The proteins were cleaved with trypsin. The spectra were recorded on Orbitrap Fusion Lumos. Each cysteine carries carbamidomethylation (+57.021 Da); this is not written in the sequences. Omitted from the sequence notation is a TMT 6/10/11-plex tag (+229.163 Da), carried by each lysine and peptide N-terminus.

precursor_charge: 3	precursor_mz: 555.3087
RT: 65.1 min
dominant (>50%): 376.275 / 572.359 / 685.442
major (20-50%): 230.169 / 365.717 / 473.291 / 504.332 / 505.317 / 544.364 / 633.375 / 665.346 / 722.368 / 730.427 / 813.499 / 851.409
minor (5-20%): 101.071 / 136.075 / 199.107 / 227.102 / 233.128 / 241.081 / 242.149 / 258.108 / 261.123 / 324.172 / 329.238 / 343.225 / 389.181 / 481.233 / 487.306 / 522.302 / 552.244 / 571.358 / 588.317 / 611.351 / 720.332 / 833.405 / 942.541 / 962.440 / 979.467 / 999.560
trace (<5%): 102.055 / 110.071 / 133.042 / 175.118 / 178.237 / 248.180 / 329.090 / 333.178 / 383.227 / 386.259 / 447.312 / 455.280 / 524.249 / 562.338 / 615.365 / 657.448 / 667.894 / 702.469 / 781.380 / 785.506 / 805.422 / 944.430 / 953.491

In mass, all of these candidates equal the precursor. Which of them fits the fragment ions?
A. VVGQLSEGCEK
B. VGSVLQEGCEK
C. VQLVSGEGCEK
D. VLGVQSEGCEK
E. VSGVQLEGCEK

The peptide is VGSVLQEGCEK (B). b and y ions that find a matching peak: 10 for A, 15 for B, 10 for C, 10 for D and 12 for E.

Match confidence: 99%
Fragment assignments: Q immonium = 101.071, E immonium = 102.055, C(cam) immonium = 133.042, tag ion = 230.169, internal-LQ = 242.149, internal-QE = 258.108, y3-H2O 2+ = 324.172, b1 = 329.238, y3 2+ = 333.178, y1 = 376.275, b2 = 386.259, b3-H2O = 455.280, b3 = 473.291, y6-H2O 2+ = 481.233, y2-H2O = 487.306, y2 = 505.317, a4 = 544.364, b4 = 572.359, a5 = 657.448, y3 = 665.346, b5 = 685.442, y4 = 722.368, a6 = 785.506, b6 = 813.499, y5-H2O = 833.405, y5 = 851.409, b7 = 942.541, y6-NH3 = 962.440, y6 = 979.467, b8 = 999.560